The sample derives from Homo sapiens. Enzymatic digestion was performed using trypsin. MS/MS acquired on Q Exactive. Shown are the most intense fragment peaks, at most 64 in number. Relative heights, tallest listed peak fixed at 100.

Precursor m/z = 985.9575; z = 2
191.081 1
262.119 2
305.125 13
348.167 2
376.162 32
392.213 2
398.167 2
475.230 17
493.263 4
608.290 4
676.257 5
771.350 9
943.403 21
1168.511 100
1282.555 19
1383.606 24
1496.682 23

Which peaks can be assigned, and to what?
191.08 is b1; 305.13 is b2; 348.17 is a3; 376.16 is b3; 392.21 is y4; 398.17 is int(PQGD); 475.23 is b4; 493.26 is y5; 608.29 is y6; 676.26 is int(PQGDYD); 771.35 is y7; 943.40 is y9; 1168.51 is y11; 1282.56 is y12; 1383.61 is y13; 1496.68 is y14

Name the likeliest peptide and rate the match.
[Carbamyl]-FNAVLTNPQGDYDTSTGK
P(correct): 0.85